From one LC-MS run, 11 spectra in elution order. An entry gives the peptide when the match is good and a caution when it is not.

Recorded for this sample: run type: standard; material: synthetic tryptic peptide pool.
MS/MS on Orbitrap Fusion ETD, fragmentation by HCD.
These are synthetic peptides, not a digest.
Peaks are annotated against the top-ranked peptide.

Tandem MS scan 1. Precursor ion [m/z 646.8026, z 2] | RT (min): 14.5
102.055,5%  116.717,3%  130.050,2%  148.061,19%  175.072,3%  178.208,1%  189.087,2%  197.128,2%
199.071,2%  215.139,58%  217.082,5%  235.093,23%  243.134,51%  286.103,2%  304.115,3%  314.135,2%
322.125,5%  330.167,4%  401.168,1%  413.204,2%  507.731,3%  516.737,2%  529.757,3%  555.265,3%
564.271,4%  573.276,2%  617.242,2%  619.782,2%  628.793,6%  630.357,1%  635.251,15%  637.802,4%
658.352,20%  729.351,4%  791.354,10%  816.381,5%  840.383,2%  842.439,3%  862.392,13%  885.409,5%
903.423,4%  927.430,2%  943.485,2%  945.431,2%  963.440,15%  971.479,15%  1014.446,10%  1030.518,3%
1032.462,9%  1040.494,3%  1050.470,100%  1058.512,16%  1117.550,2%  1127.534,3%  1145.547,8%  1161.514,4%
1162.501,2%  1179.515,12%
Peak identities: 148.06 [y1] | 235.09 [y2] | 322.13 [y3] | 635.25 [y6] | 791.35 [y7] | 862.39 [y8] | 963.44 [y9] | 1050.47 [y10] | 1179.52 [y11] | 243.13 [b2] | 330.17 [b3] | 658.35 [b6] | 842.44 [b8] | 971.48 [b9] | 1058.51 [b10] | 529.76 [b10^2] | 1145.55 [b11] | 573.28 [b11^2] | 130.05 [y1-H2O] | 217.08 [y2-H2O] | 304.12 [y3-H2O] | 617.24 [y6-H2O] | 945.43 [y9-H2O] | 1032.46 [y10-H2O] | 516.74 [y10-H2O^2] | 413.20 [b4-H2O] | 1040.49 [b10-H2O] | 1127.53 [b11-H2O] | 564.27 [b11-H2O^2] | 215.14 [a2] | 630.36 [a6] | 943.49 [a9] | 1030.52 [a10] | 1117.55 [a11] | 637.80 [precursor-H2O^2] | 175.07 [internal-SS] | 189.09 [internal-ST] | 314.14 [internal-PSE] | 401.17 [internal-PSES] | 102.06 [imm. E]
Plausible peptides:
- LESTARPSESSE	0.99
Mods: none
Matched intensity: 88%
Precursor neutral mass: 1291.591 Da
Specificity: one end was not made by the enzyme

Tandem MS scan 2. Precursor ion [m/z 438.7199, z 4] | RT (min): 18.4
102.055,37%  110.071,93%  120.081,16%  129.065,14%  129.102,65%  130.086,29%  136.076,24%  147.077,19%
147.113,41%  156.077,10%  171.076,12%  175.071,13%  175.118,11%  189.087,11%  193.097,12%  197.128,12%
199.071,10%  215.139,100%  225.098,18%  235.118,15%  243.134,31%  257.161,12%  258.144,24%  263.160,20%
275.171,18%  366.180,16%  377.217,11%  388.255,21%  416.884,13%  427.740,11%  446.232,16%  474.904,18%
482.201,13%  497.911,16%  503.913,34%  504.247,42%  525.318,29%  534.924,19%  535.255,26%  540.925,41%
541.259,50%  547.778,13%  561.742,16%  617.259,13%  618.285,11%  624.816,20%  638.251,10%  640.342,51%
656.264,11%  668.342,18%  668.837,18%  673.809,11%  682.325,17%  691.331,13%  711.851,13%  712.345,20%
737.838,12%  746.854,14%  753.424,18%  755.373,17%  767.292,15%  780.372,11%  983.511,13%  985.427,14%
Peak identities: 147.11 [y1] | 275.17 [y2] | 388.26 [y3] | 525.32 [y4] | 263.16 [y4^2] | 640.34 [y5] | 753.42 [y6] | 377.22 [y6^2] | 427.74 [y7^2] | 983.51 [y8] | 624.82 [y10^2] | 416.88 [y10^3] | 668.34 [y11^2] | 711.85 [y12^2] | 474.90 [y12^3] | 755.37 [y13^2] | 503.91 [y13^3] | 243.13 [b2] | 129.10 [y1-H2O] | 130.09 [y1-NH3] | 257.16 [y2-H2O] | 258.14 [y2-NH3] | 746.85 [y13-NH3^2] | 673.81 [b12-H2O^2] | 215.14 [a2] | 147.08 [internal-SS-CO] | 175.07 [internal-SS] | 225.10 [internal-SH] | 366.18 [internal-LDH] | 482.20 [internal-SHQE] | 102.06 [imm. E] | 110.07 [imm. H] | 504.25 [y13^3+i] | 668.84 [y11^2+i] | 712.35 [y12^2+i]
Plausible peptides:
- LESSSHQETLDHIQK	0.99
Mods: none
Matched intensity: 67%
Precursor neutral mass: 1750.850 Da
Specificity: one end was not made by the enzyme

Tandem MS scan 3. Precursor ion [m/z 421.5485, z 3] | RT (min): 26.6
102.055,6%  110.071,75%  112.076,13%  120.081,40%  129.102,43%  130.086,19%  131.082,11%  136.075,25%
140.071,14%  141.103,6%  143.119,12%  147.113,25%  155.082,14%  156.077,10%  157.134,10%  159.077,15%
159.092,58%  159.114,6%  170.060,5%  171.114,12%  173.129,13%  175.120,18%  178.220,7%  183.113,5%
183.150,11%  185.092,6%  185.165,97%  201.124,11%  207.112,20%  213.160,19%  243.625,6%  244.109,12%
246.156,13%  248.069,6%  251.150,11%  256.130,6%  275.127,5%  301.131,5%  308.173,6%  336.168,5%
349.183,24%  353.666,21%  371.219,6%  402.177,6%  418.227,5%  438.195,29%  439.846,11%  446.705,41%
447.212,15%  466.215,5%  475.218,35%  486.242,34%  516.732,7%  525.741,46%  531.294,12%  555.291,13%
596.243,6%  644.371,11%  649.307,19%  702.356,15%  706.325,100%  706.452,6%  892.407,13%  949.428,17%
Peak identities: 175.12 [y1] | 349.18 [y3] | 486.24 [y4] | 243.63 [y4^2] | 649.31 [y5] | 706.33 [y6] | 353.67 [y6^2] | 892.41 [y7] | 446.71 [y7^2] | 949.43 [y8] | 475.22 [y8^2] | 525.74 [y9^2] | 213.16 [b2] | 438.20 [y7-NH3^2] | 466.22 [y8-H2O^2] | 516.73 [y9-H2O^2] | 185.17 [a2] | 131.08 [internal-TG-CO] | 159.08 [internal-TG] | 173.13 [internal-VT-CO] | 183.11 [internal-VT-H2O] | 201.12 [internal-VT] | 244.11 [internal-GW] | 301.13 [internal-YH] | 402.18 [internal-TGWG] | 110.07 [imm. H] | 136.08 [imm. Y] | 159.09 [imm. W] | 447.21 [y7^2+i]
Plausible peptides:
- LVTGWGYHSSR	0.99
Mods: none
Matched intensity: 65%
Precursor neutral mass: 1261.624 Da
Specificity: one end was not made by the enzyme

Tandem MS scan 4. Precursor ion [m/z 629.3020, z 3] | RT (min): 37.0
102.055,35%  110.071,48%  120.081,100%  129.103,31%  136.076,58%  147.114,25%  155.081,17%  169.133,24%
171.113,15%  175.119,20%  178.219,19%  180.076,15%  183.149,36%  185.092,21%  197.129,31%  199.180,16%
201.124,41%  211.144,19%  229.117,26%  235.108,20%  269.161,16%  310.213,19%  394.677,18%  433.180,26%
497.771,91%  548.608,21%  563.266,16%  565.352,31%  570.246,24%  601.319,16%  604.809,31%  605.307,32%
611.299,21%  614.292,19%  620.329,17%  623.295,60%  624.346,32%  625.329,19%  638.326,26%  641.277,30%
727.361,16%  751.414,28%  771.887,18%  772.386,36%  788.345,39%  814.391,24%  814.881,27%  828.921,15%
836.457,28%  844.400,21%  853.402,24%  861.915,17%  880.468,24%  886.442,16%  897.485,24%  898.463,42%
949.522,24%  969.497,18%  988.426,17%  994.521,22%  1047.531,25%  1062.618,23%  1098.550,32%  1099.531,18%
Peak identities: 433.18 [y3] | 570.25 [y4] | 641.28 [y5] | 788.35 [y6] | 394.68 [y6^2] | 988.43 [y8] | 814.88 [y13^2] | 898.46 [b7] | 969.50 [b8] | 1098.55 [b9] | 623.30 [b10^2] | 727.36 [b12^2] | 638.33 [b5-H2O] | 751.41 [b6-H2O] | 880.47 [b7-H2O] | 614.29 [b10-H2O^2] | 844.40 [b14-NH3^2] | 102.06 [a1] | 110.07 [imm. H] | 120.08 [imm. F] | 136.08 [imm. Y]
Plausible peptides:
- EQLRELEAEFAHHNY	0.50
- EQIRELEAEFAHHNY	0.50
Precursor neutral mass: 1884.884 Da

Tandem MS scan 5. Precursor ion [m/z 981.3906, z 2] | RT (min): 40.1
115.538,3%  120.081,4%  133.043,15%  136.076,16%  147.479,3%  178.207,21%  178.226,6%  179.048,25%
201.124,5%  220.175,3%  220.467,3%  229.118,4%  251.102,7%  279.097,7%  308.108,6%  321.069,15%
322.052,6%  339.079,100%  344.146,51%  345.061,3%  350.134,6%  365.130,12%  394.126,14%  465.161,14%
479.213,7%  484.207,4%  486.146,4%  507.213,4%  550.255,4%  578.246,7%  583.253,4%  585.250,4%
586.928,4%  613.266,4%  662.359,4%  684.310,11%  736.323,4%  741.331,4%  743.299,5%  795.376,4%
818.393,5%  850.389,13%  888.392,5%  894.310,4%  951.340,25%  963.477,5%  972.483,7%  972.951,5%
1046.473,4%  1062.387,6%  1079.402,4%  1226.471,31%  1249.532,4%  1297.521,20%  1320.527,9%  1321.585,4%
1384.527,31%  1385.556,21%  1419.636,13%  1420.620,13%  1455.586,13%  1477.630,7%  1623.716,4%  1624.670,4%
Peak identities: 179.05 [y1] | 339.08 [y2] | 486.15 [y3] | 894.31 [y7] | 951.34 [y8] | 1079.40 [y9] | 1226.47 [y10] | 1297.52 [y11] | 1384.53 [y12] | 1455.59 [y13] | 229.12 [b2] | 344.15 [b3] | 507.21 [b4] | 578.25 [b5] | 736.32 [b7] | 1320.53 [b12] | 1419.64 [b13] | 1623.72 [b15] | 321.07 [y2-H2O] | 1062.39 [y9-NH3] | 201.12 [a2] | 479.21 [a4] | 550.26 [a5] | 251.10 [internal-DY-CO] | 279.10 [internal-DY] | 308.11 [internal-FC(+57.02)] | 350.13 [internal-DYA] | 365.13 [internal-GFC(+57.02)] | 394.13 [internal-DDY] | 465.16 [internal-DDYA] | 120.08 [imm. F] | 133.04 [imm. C(cam)] | 136.08 [imm. Y] | 1420.62 [b13+i]
Plausible peptides:
- LDDYASAFQGHDVGFC(+57.02)C(+57.02)	0.99
Mods: carbamidomethylation on C16 and carbamidomethylation on C17
Matched intensity: 74%
Precursor neutral mass: 1960.767 Da
Specificity: one end was not made by the enzyme

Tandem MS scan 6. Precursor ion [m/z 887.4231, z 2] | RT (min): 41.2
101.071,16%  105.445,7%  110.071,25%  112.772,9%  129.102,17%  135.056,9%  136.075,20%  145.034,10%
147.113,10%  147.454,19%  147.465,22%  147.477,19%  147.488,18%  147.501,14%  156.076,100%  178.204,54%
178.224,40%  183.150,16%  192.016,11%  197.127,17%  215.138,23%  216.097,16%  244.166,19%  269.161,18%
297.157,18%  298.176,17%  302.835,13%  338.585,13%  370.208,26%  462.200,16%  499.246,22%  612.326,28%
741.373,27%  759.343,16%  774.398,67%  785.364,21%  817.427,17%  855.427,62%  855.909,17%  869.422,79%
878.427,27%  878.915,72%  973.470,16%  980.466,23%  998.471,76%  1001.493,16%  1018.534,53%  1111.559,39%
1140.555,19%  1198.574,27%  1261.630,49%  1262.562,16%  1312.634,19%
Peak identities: 156.08 [y1] | 269.16 [y2] | 370.21 [y3] | 499.25 [y4] | 612.33 [y5] | 741.37 [y6] | 869.42 [y7] | 998.47 [y8] | 1111.56 [y9] | 1198.57 [y10] | 1312.63 [y11] | 462.20 [b4] | 980.47 [y8-H2O] | 785.36 [y13-H2O^2] | 297.16 [b3-H2O] | 759.34 [b7-NH3] | 855.43 [precursor-CH4SO^2] | 878.43 [precursor-H2O^2] | 878.92 [precursor-NH3^2] | 197.13 [internal-TI-H2O] | 215.14 [internal-TI] | 216.10 [internal-SQ] | 101.07 [imm. Q] | 110.07 [imm. H]
Plausible peptides:
- VSQM(+15.99)NSLEQELETIH	0.99
Mods: oxidation on M4
Matched intensity: 56%
Precursor neutral mass: 1772.832 Da
Specificity: one end was not made by the enzyme

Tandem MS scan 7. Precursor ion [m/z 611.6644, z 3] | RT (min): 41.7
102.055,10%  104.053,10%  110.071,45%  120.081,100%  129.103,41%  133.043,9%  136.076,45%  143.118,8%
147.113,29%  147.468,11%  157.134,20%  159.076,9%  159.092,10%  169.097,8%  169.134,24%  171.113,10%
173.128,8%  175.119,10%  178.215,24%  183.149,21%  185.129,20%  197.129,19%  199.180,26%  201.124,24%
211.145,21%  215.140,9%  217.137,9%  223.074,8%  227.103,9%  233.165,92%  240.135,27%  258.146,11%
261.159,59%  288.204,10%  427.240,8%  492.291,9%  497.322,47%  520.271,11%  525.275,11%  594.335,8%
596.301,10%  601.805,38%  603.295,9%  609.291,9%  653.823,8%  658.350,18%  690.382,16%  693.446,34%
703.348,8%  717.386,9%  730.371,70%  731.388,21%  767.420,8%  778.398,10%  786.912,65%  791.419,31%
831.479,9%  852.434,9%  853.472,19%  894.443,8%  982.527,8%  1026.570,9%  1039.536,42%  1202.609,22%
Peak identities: 175.12 [y1] | 497.32 [y4] | 693.45 [y6] | 853.47 [y7] | 427.24 [y7^2] | 982.53 [y8] | 1039.54 [y9] | 520.27 [y9^2] | 1202.61 [y10] | 601.81 [y10^2] | 658.35 [y11^2] | 730.37 [y13^2] | 786.91 [y14^2] | 261.16 [b2] | 778.40 [y14-NH3^2] | 233.17 [a2] | 143.12 [internal-LG-CO] | 169.13 [internal-PV-CO] | 171.11 [internal-LG] | 173.13 [internal-SI-CO] | 197.13 [internal-PV] | 201.12 [internal-SI] | 240.14 [internal-LGS-H2O] | 258.15 [internal-LGS] | 102.06 [imm. E] | 120.08 [imm. F] | 133.04 [imm. C(cam)] | 136.08 [imm. Y]
Plausible peptides:
- FLLGSIYGEC(+57.02)PVPKPR	0.99
Mods: carbamidomethylation on C10
Matched intensity: 62%
Precursor neutral mass: 1831.971 Da
Specificity: one end was not made by the enzyme

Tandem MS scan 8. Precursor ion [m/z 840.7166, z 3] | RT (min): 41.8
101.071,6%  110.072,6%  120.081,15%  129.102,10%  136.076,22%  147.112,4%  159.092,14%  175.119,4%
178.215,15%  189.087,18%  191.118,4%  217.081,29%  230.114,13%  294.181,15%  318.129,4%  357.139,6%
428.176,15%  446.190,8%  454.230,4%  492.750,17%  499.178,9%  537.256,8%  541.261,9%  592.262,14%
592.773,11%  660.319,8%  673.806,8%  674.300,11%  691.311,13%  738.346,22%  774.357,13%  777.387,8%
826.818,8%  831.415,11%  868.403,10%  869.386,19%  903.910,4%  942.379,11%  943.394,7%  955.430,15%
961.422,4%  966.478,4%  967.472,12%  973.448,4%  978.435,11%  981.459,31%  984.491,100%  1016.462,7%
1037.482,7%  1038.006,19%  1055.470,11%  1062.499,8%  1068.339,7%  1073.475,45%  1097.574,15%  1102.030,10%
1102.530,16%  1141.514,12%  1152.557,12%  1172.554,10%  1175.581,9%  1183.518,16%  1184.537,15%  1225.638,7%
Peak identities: 147.11 [y1] | 738.35 [y7] | 869.39 [y8] | 1016.46 [y9] | 1073.48 [y10] | 537.26 [y10^2] | 1172.55 [y11] | 942.38 [b8] | 1055.47 [b9] | 1183.52 [b10] | 592.26 [b10^2] | 673.81 [b11^2] | 129.10 [y1-H2O] | 159.09 [y3-H2O^2] | 973.45 [y17-NH3^2] | 1141.51 [y20-H2O^2] | 191.12 [a2] | 101.07 [imm. Q] | 110.07 [imm. H] | 120.08 [imm. F] | 136.08 [imm. Y] | 592.77 [b10^2+i] | 674.30 [b11^2+i] | 943.39 [b8+i] | 1184.54 [b10+i]
Plausible peptides:
- AFAEHC(+57.02)PELQYVGFMGC(+57.02)SVTSK selected as M+2	0.90
Mods: carbamidomethylation on C6 and carbamidomethylation on C17
Matched intensity: 37%
Precursor neutral mass: 2519.128 Da (M+2 peak)

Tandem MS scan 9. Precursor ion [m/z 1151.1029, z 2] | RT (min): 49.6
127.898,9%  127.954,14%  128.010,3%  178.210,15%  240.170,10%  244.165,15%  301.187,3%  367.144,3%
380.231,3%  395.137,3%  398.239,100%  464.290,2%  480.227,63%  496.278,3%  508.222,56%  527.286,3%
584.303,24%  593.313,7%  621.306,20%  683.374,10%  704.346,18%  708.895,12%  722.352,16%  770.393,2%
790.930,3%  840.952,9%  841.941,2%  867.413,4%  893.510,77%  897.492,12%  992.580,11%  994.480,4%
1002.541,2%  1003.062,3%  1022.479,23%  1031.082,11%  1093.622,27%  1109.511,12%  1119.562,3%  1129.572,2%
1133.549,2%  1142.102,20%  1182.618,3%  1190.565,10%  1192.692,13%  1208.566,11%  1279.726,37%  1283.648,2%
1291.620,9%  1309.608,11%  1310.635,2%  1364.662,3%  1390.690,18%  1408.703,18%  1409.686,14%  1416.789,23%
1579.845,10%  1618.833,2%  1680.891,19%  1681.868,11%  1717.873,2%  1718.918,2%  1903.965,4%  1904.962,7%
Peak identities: 244.17 [y2] | 301.19 [y3] | 398.24 [y4] | 527.29 [y5] | 584.30 [y6] | 683.37 [y7] | 893.51 [y9] | 992.58 [y10] | 1093.62 [y11] | 1192.69 [y12] | 1279.73 [y13] | 1416.79 [y14] | 708.90 [y14^2] | 1579.85 [y15] | 1680.89 [y16] | 840.95 [y16^2] | 897.49 [y17^2] | 1031.08 [y20^2] | 395.14 [b4] | 508.22 [b5] | 621.31 [b6] | 722.35 [b7] | 1022.48 [b9] | 1109.51 [b10] | 1208.57 [b11] | 1309.61 [b12] | 1408.70 [b13] | 1618.83 [b15] | 1717.87 [b16] | 1903.97 [b18] | 380.23 [y4-H2O] | 704.35 [b7-H2O] | 867.41 [b8-H2O] | 1190.57 [b11-H2O] | 1291.62 [b12-H2O] | 1390.69 [b13-H2O] | 367.14 [a4] | 480.23 [a5] | 593.31 [a6] | 994.48 [a9] | 1142.10 [precursor-H2O^2] | 496.28 [internal-PLVGE] | 1409.69 [b13+i] | 1681.87 [y16+i] | 1904.96 [b18+i]
Plausible peptides:
- C(+39.99)PGPIITYHSVTVPLVGEPGPK	0.75
Precursor neutral mass: 2300.191 Da

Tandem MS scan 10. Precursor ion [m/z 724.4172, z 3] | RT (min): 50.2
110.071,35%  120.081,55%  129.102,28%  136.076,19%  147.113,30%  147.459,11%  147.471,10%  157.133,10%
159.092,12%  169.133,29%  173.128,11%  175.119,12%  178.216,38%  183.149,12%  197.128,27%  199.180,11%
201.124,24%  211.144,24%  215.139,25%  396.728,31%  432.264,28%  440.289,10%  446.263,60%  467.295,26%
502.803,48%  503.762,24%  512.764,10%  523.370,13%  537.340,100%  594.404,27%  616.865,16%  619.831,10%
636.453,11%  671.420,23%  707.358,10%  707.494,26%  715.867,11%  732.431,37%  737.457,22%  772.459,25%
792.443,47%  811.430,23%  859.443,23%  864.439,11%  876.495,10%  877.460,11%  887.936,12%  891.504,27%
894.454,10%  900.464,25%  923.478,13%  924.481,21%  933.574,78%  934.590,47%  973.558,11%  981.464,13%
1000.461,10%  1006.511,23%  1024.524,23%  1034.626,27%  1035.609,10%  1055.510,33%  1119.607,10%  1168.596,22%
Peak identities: 147.11 [y1] | 440.29 [y4] | 537.34 [y5] | 737.46 [y7] | 933.57 [y9] | 467.30 [y9^2] | 1034.63 [y10] | 792.44 [b7] | 396.73 [b7^2] | 923.48 [b8] | 1024.52 [b9] | 512.76 [b9^2] | 619.83 [b11^2] | 129.10 [y1-H2O] | 1006.51 [b9-H2O] | 503.76 [b9-H2O^2] | 1119.61 [b10-H2O] | 110.07 [imm. H] | 934.59 [y9+i]
Plausible peptides:
- QHLSNVLMTLTPVSLPPPVK	0.90
Mods: none
Matched intensity: 39%
Precursor neutral mass: 2170.230 Da
Specificity: one end was not made by the enzyme

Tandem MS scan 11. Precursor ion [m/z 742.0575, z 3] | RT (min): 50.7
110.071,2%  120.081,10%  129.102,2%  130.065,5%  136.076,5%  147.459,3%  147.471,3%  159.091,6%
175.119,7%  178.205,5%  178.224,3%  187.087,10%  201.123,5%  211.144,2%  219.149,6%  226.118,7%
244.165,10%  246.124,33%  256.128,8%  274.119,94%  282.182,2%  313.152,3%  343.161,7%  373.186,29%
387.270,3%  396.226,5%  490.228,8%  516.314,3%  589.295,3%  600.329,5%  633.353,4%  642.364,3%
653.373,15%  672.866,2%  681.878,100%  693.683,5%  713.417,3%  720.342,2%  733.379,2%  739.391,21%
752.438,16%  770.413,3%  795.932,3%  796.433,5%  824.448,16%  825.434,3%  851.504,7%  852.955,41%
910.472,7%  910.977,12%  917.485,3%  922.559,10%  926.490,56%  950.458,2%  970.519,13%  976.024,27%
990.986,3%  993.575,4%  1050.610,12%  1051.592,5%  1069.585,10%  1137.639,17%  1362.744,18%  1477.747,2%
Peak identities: 175.12 [y1] | 387.27 [y3] | 516.31 [y4] | 653.37 [y5] | 752.44 [y6] | 851.50 [y7] | 922.56 [y8] | 993.58 [y9] | 1050.61 [y10] | 1137.64 [y11] | 633.35 [y12^2] | 1362.74 [y13] | 681.88 [y13^2] | 739.39 [y14^2] | 795.93 [y15^2] | 824.45 [y16^2] | 852.96 [y17^2] | 926.49 [y18^2] | 274.12 [b2] | 373.19 [b3] | 672.87 [y13-H2O^2] | 917.49 [y18-H2O^2] | 246.12 [a2] | 226.12 [internal-PQ] | 313.15 [internal-PQS] | 343.16 [internal-GGID] | 110.07 [imm. H] | 120.08 [imm. F] | 159.09 [imm. W] | 796.43 [y15^2+i]
Plausible peptides:
- SWVFGGIDPQSGAAVVHEIVR	0.99
Mods: none
Matched intensity: 74%
Precursor neutral mass: 2223.151 Da
Specificity: one end was not made by the enzyme